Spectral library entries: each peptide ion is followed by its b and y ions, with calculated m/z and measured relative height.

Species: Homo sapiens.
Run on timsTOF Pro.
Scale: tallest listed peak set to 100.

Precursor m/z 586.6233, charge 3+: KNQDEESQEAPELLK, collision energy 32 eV
300.192[21] <y5^2+>;
335.710[52] <y6^2+>;
371.204[31] <b3>;
372.662[25] <b6^2+>;
373.281[31] <y3>;
416.178[19] <b7^2+>;
486.231[40] <b4>;
502.324[43] <y4>;
507.777[19] <y9^2+>;
544.728[15] <b9^2+>;
580.247[28] <b10^2+>;
599.376[100] <y5>;
615.273[80] <b5>;
670.413[66] <y6>;
744.316[71] <b6>;
799.456[38] <y7>;
815.384[22] <y14^2+>;
831.348[44] <b7>;
927.515[30] <y8>;
959.406[18] <b8>;
1014.547[30] <y9>;
1088.449[6] <b9>

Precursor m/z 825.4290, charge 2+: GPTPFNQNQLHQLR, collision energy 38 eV
256.129[41] <b3>;
288.203[42] <y2>;
353.182[38] <b4>;
416.262[38] <y3>;
500.250[41] <b5>;
553.320[100] <y4>;
614.293[50] <b6>;
666.405[58] <y5>;
742.352[50] <b7>;
794.463[54] <y6>;
856.395[45] <b8>;
908.506[56] <y7>;
984.453[23] <b9>;
1036.565[72] <y8>;
1097.537[66] <b10>;
1150.608[53] <y9>;
1234.596[38] <b11>;
1297.676[31] <y10>;
1394.729[37] <y11>;
1475.739[26] <b13>;
1495.776[35] <y12>

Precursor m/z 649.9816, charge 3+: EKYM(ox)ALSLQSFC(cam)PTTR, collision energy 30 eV
317.652[61] <y5^2+>;
377.214[37] <y3>;
391.187[19] <y6^2+>;
420.202[10] <b7^2+>;
474.267[100] <y4>;
476.744[29] <b8^2+>;
498.732[31] <y8^2+>;
540.773[35] <b9^2+>;
555.274[23] <y9^2+>;
568.244[16] <b4>;
584.289[31] <b10^2+>;
634.298[97] <y5>;
639.281[59] <b5>;
657.824[25] <b11^2+>;
752.365[32] <b6>;
764.368[19] <y13^2+>;
781.366[43] <y6>;
839.397[29] <b7>;
845.900[21] <y14^2+>;
868.398[43] <y7>;
952.481[21] <b8>;
996.457[24] <y8>;
1196.573[9] <y10>;
1314.640[16] <b11>

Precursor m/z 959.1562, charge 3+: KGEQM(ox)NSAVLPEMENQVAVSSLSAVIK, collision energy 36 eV
430.302[100] <y4>;
443.225[52] <b4>;
481.224[83] <b9^2+>;
517.334[65] <y5>;
537.766[74] <b10^2+>;
590.260[30] <b5>;
630.419[57] <y6>;
650.814[81] <b12^2+>;
716.334[40] <b13^2+>;
717.451[45] <y7>;
788.424[59] <y15^2+>;
791.335[84] <b7>;
804.483[100] <y8>;
862.372[51] <b8>;
901.472[94] <y17^2+>;
901.906[63] <b16^2+>;
903.551[27] <y9>;
951.440[92] <b17^2+>;
958.014[53] <y18^2+>;
961.441[66] <b9>;
974.588[15] <y10>;
986.959[96] <b18^2+>;
1036.493[88] <b19^2+>;
1043.067[47] <y20^2+>;
1073.656[65] <y11>;
1074.525[28] <b10>;
1080.009[55] <b20^2+>;
1123.525[54] <b21^2+>;
1201.715[24] <y12>;
1259.102[63] <b24^2+>;
1300.620[73] <b12>;
1365.178[63] <b26^2+>;
1431.661[43] <b13>

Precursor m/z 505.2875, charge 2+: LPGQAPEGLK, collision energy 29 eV
260.197[23] <y2>;
317.218[28] <y3>;
467.261[8] <b5>;
543.314[100] <y5>;
614.351[15] <y6>;
742.409[18] <y7>;
750.378[10] <b8>;
799.431[21] <y8>;
863.462[17] <b9>;
896.484[6] <y9>

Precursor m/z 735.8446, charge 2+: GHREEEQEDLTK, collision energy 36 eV
248.160[61] <y2>;
361.245[100] <y3>;
476.271[64] <y4>;
609.274[96] <b5>;
733.373[87] <y6>;
738.317[76] <b6>;
866.375[69] <b7>;
995.418[39] <b8>;
1110.445[68] <b9>;
1223.529[15] <b10>

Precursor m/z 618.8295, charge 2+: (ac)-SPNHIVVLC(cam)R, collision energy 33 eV
335.150[71] <y2>;
448.234[65] <y3>;
547.302[52] <y4>;
591.289[100] <b5>;
646.370[34] <y5>;
690.357[79] <b6>;
789.425[38] <b7>;
902.509[80] <b8>

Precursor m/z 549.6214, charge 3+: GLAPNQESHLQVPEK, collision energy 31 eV
242.150[46] <b3>;
276.155[11] <y2>;
373.208[100] <y3>;
425.743[26] <y7^2+>;
453.246[37] <b5>;
467.723[41] <b9^2+>;
469.259[49] <y8^2+>;
472.277[46] <y4>;
533.780[36] <y9^2+>;
581.304[25] <b6>;
588.294[29] <b11^2+>;
597.809[24] <y10^2+>;
600.335[30] <y5>;
654.831[59] <y11^2+>;
686.354[41] <b13^2+>;
703.357[49] <y12^2+>;
710.347[39] <b7>;
713.419[72] <y6>;
738.876[24] <y13^2+>;
850.478[40] <y7>;
934.438[42] <b9>;
937.510[46] <y8>;
1066.553[20] <y9>;
1194.611[23] <y10>;
1308.654[22] <y11>

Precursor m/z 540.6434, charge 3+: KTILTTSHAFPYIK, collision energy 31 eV
230.150[11] <b2>;
260.197[36] <y2>;
334.194[45] <y5^2+>;
423.260[26] <y3>;
441.756[60] <b8^2+>;
477.274[52] <b9^2+>;
481.758[36] <y8^2+>;
520.313[100] <y4>;
532.282[68] <y9^2+>;
550.809[41] <b10^2+>;
557.366[66] <b5>;
582.806[43] <y10^2+>;
599.335[69] <b11^2+>;
658.413[45] <b6>;
667.381[35] <y5>;
680.867[49] <b12^2+>;
738.419[40] <y6>;
745.445[35] <b7>;
953.541[41] <b9>;
962.509[19] <y8>;
1063.557[8] <y9>;
1100.610[8] <b10>;
1164.605[23] <y10>

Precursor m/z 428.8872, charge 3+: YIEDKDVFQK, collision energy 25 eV
275.171[31] <y2>;
382.719[29] <y6^2+>;
406.197[25] <b3>;
422.240[100] <y3>;
440.232[38] <y7^2+>;
504.753[69] <y8^2+>;
505.745[39] <b8^2+>;
521.224[25] <b4>;
521.308[23] <y4>;
561.295[31] <y9^2+>;
636.335[22] <y5>;
649.319[20] <b5>;
764.346[7] <b6>;
764.430[18] <y6>;
863.415[8] <b7>;
879.457[40] <y7>;
1008.500[29] <y8>

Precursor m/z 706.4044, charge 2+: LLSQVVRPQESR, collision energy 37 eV
227.175[67] <b2>;
262.151[100] <y2>;
442.266[50] <b4>;
541.334[60] <b5>;
616.305[92] <y5>;
796.504[14] <b7>;
871.474[31] <y7>;
893.557[70] <b8>;
970.543[58] <y8>;
1021.615[12] <b9>;
1150.658[30] <b10>;
1185.633[33] <y10>

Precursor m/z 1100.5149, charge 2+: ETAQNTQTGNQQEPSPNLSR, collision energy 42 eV
262.151[34] <y2>;
375.235[16] <y3>;
430.193[26] <b4>;
489.278[24] <y4>;
544.236[30] <b5>;
586.331[64] <y5>;
645.284[28] <b6>;
673.363[36] <y6>;
770.416[100] <y7>;
773.342[39] <b7>;
874.390[12] <b8>;
899.458[59] <y8>;
931.412[7] <b9>;
1027.517[35] <y9>;
1045.454[27] <b10>;
1155.575[16] <y10>;
1269.618[19] <y11>;
1301.572[28] <b12>;
1326.640[17] <y12>;
1430.614[8] <b13>;
1555.746[7] <y14>;
1614.699[7] <b15>

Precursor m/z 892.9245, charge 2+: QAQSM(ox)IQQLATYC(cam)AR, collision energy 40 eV
328.162[100] <b3>;
562.229[43] <b5>;
569.250[54] <y4>;
670.298[57] <y5>;
741.335[79] <y6>;
803.372[75] <b7>;
854.419[84] <y7>;
1110.536[62] <y9>